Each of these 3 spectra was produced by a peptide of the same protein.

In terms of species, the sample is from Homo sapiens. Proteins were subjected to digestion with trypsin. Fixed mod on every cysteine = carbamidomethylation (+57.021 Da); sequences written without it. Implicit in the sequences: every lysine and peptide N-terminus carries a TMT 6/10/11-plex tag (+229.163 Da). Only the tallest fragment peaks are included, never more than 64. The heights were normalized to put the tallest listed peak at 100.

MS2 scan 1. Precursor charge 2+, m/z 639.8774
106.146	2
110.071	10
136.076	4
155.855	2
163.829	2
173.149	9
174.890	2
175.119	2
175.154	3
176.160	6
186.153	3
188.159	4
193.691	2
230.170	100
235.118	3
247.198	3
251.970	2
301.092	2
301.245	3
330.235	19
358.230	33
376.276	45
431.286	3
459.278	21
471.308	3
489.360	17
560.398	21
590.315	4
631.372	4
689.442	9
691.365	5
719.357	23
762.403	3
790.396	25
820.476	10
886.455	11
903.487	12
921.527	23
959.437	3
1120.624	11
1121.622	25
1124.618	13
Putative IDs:
- QTMEALK (0.99)
Fragment annotation:
106.146	2	none
110.071	10	none
136.076	4	none
155.855	2	none
163.829	2	none
173.149	9	none
174.890	2	none
175.119	2	none
175.154	3	none
176.160	6	none
186.153	3	none
188.159	4	none
193.691	2	none
230.170	100	cleaved tag
235.118	3	none
247.198	3	none
251.970	2	none
301.092	2	none
301.245	3	none
330.235	19	a1
358.230	33	b1
376.276	45	y1
431.286	3	a2
459.278	21	b2
471.308	3	none
489.360	17	y2
560.398	21	y3
590.315	4	b3
631.372	4	precursor-NH3++
689.442	9	y4
691.365	5	a4
719.357	23	b4
762.403	3	a5
790.396	25	b5
820.476	10	y5
886.455	11	b6-NH3
903.487	12	b6
921.527	23	y6
959.437	3	none
1120.624	11	none
1121.622	25	none
1124.618	13	none

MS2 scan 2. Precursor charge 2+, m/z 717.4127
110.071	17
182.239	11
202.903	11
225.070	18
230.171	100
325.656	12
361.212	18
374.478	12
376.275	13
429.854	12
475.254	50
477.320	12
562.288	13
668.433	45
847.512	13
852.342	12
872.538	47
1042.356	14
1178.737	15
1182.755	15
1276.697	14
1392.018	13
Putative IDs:
- MNSPGLQTK (0.99)
Fragment annotation:
110.071	17	none
182.239	11	none
202.903	11	none
225.070	18	none
230.171	100	cleaved tag
325.656	12	none
361.212	18	b1
374.478	12	none
376.275	13	y1
429.854	12	none
475.254	50	b2
477.320	12	y2
562.288	13	b3
668.433	45	none
847.512	13	none
852.342	12	none
872.538	47	y6
1042.356	14	none
1178.737	15	none
1182.755	15	none
1276.697	14	none
1392.018	13	none

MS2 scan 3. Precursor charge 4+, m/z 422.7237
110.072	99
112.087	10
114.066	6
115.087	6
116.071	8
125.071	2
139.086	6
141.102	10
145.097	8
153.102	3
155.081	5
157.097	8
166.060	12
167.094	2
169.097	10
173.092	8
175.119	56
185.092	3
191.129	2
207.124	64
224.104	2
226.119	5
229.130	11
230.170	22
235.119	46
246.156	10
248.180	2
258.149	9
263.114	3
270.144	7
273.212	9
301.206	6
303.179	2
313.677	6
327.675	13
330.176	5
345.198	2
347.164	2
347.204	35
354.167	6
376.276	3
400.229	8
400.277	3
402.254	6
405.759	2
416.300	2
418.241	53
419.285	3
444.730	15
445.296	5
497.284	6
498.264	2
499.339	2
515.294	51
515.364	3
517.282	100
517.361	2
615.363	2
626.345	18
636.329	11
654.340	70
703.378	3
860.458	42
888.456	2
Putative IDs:
- ATDHPHPSTPATAR (0.99)
Fragment annotation:
110.072	99	imm H
112.087	10	imm R-NH3
114.066	6	none
115.087	6	none
116.071	8	none
125.071	2	none
139.086	6	none
141.102	10	int. PA-CO
145.097	8	int. AT-CO
153.102	3	none
155.081	5	int. AT-H2O
157.097	8	int. PS-CO
166.060	12	none
167.094	2	none
169.097	10	int. PA
173.092	8	int. AT
175.119	56	y1
185.092	3	int. PS
191.129	2	none
207.124	64	int. HP-CO
224.104	2	none
226.119	5	none
229.130	11	y2-NH3
230.170	22	cleaved tag
235.119	46	int. HP
246.156	10	y2
248.180	2	none
258.149	9	y5++
263.114	3	none
270.144	7	int. TPA
273.212	9	a1
301.206	6	b1
303.179	2	none
313.677	6	none
327.675	13	b4++
330.176	5	y3-NH3
345.198	2	none
347.164	2	none
347.204	35	y3
354.167	6	none
376.276	3	none
400.229	8	y4-H2O
400.277	3	none
402.254	6	b2
405.759	2	none
416.300	2	none
418.241	53	y4
419.285	3	none
444.730	15	b6++
445.296	5	none
497.284	6	y5-H2O
498.264	2	y5-NH3
499.339	2	none
515.294	51	y5
515.364	3	none
517.282	100	b3
517.361	2	none
615.363	2	none
626.345	18	a4
636.329	11	b4-H2O
654.340	70	b4
703.378	3	y7
860.458	42	a6
888.456	2	b6

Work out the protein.
Citron Rho-interacting kinase (CIT, O14578).